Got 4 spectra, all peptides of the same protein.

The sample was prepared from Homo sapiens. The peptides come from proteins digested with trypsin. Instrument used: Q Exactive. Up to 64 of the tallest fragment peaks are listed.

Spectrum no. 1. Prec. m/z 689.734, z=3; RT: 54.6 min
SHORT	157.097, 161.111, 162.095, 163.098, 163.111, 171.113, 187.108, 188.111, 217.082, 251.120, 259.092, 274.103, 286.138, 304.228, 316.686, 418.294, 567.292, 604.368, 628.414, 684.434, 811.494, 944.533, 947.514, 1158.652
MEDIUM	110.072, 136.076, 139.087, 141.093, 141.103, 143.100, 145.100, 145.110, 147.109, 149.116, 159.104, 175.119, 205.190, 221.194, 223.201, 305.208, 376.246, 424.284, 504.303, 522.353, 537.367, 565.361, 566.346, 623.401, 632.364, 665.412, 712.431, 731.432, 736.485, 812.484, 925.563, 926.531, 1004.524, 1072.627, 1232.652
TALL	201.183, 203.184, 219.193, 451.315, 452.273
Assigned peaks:
451.32,y1 +K[iTRAQ8plex]
522.35,y2 +A
623.40,y3 +T
736.49,y4 +L
376.25,b1 +[iTRAQ8plex]-A
504.30,b2 +Q
632.36,b3 +Q
731.43,b4 +V
947.51,b6 +SQ[Deamidated]
1004.52,b7 +G
1232.65,b9 +LD
604.37,a3
274.10,int SQ[Deamidated]G
286.14,int GLD
305.21,tag ion
Top candidate: [iTRAQ8plex]-AQQVSQ[Deamidated]GLDVLTAK[iTRAQ8plex] - very high, 98%

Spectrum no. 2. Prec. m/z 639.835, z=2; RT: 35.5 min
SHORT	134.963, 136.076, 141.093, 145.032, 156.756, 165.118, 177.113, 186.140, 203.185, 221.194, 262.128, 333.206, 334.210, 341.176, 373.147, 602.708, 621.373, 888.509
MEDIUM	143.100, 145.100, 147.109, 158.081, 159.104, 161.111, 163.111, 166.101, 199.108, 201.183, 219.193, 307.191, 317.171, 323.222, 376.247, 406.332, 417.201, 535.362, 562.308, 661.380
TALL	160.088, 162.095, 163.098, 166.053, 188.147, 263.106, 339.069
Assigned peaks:
166.05,y1 +M[Oxidation]
263.11,y2 +P
376.25,b1 +[iTRAQ8plex]-A
562.31,b3 +GE
661.38,b4 +V
888.51,b6 +IN
199.11,y2-CH4SO
Top candidate: [iTRAQ8plex]-AGEVINQPM[Oxidation] - very high, 98%

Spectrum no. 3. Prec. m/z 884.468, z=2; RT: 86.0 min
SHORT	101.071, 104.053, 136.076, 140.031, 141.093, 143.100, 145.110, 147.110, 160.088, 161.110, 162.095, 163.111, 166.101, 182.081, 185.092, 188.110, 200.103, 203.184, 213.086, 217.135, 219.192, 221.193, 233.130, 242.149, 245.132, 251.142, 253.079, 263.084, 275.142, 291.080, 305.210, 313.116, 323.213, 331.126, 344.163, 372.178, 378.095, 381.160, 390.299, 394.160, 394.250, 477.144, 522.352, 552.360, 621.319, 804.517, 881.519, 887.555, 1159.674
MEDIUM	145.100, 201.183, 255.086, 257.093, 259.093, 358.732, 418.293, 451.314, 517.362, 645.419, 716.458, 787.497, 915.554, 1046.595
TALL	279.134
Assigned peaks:
182.08,y1 +Y
279.13,y2 +P
394.16,y3 +D
418.29,b1 +[iTRAQ8plex]-L
517.36,b2 +V
645.42,b3 +Q
716.46,b4 +A
787.50,b5 +A
915.55,b6 +Q
1046.60,b7 +M
1159.67,b8 +L
390.30,a1
887.56,a6
185.09,int DP-CO
200.10,int QA
213.09,int DP
217.14,int ML-CO
242.15,int LQ
245.13,int ML
331.13,int QSD
101.07,Imm-Q
104.05,Imm-M
136.08,Imm-Y
305.21,tag ion
Top candidate: [iTRAQ8plex]-LVQAAQMLQSDPY - very high, 99%

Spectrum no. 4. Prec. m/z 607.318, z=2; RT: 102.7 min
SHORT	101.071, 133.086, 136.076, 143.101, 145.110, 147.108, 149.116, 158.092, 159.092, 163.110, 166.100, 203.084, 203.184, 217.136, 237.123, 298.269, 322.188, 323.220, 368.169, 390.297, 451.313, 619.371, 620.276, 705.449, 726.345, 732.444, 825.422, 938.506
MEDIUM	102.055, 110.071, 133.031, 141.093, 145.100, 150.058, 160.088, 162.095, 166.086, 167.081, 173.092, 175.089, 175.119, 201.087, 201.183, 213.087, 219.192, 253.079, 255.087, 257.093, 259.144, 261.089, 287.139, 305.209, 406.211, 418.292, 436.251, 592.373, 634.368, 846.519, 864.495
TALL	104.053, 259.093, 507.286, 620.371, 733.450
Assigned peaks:
150.06,y1 +M
436.25,b1 +[iTRAQ8plex]-M
507.29,b2 +A
620.37,b3 +L
733.45,b4 +L
864.50,b5 +M
261.09,y2-H2O
592.37,a3
102.06,Imm-E
104.05,Imm-M
305.21,tag ion
Top candidate: [iTRAQ8plex]-MALLMAEM - very high, 98%

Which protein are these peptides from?
Vinculin (VCL, P18206).

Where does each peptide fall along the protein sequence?
LVQAAQMLQSDPY (88-100), AQQVSQGLDVLTAK (353-366), AGEVINQPM (890-898), MALLMAEM (994-1001).

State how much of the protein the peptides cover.
Residue count: 44 covered of 1134 total (4%).